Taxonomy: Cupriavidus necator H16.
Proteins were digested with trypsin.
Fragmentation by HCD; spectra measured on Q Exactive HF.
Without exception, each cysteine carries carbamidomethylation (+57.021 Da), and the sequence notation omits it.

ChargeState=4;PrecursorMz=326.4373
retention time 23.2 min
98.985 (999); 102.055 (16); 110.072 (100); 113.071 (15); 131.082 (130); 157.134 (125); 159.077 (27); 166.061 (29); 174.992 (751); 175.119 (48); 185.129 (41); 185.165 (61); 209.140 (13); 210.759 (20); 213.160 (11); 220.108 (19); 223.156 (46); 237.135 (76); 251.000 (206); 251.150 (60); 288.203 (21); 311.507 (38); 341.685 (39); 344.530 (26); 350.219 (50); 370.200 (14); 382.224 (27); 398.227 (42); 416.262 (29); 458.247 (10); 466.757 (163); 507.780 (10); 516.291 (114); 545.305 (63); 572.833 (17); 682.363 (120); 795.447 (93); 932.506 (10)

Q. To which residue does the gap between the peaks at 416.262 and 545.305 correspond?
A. The distance between the peaks is 129.043, which fits the residue mass of glutamate (E), 129.043.

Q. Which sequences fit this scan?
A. SALVHLHEQIR, probability 99%

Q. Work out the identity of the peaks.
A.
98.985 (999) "?"; 102.055 (16) "imm E"; 110.072 (100) "imm H"; 113.071 (15) "?"; 131.082 (130) "a2"; 157.134 (125) "?"; 159.077 (27) "b2"; 166.061 (29) "?"; 174.992 (751) "?"; 175.119 (48) "y1"; 185.129 (41) "?"; 185.165 (61) "?"; 209.140 (13) "?"; 210.759 (20) "?"; 213.160 (11) "?"; 220.108 (19) "?"; 223.156 (46) "?"; 237.135 (76) "?"; 251.000 (206) "?"; 251.150 (60) "?"; 288.203 (21) "y2"; 311.507 (38) "y7(3+)"; 341.685 (39) "y5(2+)"; 344.530 (26) "y8(3+)"; 350.219 (50) "LVH internal"; 370.200 (14) "?"; 382.224 (27) "y9(3+)"; 398.227 (42) "y6(2+)"; 416.262 (29) "y3"; 458.247 (10) "y7-17(2+)"; 466.757 (163) "y7(2+)"; 507.780 (10) "y8-17(2+)"; 516.291 (114) "y8(2+)"; 545.305 (63) "y4"; 572.833 (17) "y9(2+)"; 682.363 (120) "y5"; 795.447 (93) "y6"; 932.506 (10) "y7"

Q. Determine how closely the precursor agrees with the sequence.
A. The deviation from the calculated m/z of 326.4374 is -0.2 ppm.

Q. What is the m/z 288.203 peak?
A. m/z 288.203 is assigned as y2, that is, the last 2 residues (IR), charge 1+.

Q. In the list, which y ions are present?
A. y1, y2, y3, y4, y5, y6, y7, y8 and y9.

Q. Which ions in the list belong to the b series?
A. b2.